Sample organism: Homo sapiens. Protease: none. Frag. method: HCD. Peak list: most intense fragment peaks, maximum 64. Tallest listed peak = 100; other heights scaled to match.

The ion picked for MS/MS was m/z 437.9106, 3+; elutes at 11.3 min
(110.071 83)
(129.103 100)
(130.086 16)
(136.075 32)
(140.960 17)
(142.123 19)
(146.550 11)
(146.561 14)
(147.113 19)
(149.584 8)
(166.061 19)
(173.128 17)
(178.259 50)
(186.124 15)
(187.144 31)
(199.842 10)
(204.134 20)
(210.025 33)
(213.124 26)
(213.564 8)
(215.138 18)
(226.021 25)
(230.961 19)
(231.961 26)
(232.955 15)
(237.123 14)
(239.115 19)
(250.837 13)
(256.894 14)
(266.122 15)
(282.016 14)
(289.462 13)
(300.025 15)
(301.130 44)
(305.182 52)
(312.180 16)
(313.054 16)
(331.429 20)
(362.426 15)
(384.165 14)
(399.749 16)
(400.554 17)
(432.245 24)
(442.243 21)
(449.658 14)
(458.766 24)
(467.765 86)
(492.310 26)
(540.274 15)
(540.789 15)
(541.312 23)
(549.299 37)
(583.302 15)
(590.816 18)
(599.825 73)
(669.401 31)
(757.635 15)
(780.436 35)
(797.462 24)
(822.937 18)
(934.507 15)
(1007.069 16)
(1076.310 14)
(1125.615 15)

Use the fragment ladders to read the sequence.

From precursor m/z 437.9106 and charge 3+, the neutral mass comes to 1310.710 Da.

Take water plus a proton (19.018) as the start and read the y series from the C-terminus:
y1 147.113: +128.095 = K
y2 204.134: +57.021 = G
y3 305.182: +101.048 = T
y4 442.243: +137.061 = H
y5 541.312: +99.069 = V
y6 669.401: +128.089 = K
y7 797.462: +128.061 = Q
y8 934.507: +137.045 = H
From the final y ion to the whole peptide (MH+): 377.21 = a stretch that the mass alone does not identify

So far the sequence reads <377.21>HQKVHTGK, with masses in place of the unread parts.

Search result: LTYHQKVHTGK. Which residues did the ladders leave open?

LTY accounts for the 377.21 gap (calc. 377.195).
Peptide mass: 1310.710 Da (calculated).

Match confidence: almost certain, 99%
Interpreted peaks: 147.113: y1 | 204.134: y2 | 305.182: y3 | 442.243: y4 | 541.312: y5 | 669.401: y6 | 797.462: y7 | 934.507: y8 | 467.765: y8++ | 312.180: y8+++ | 549.299: y9++ | 599.825: y10++ | 215.138: b2 | 583.302: b10++ | 129.103: y1-H2O | 130.086: y1-NH3 | 186.124: y2-H2O | 780.436: y7-NH3 | 458.766: y8-H2O++ | 540.789: y9-NH3++ | 590.816: y10-H2O++ | 187.144: a2 | 239.115: internal HT | 301.130: internal YH | 110.071: immonium H | 136.075: immonium Y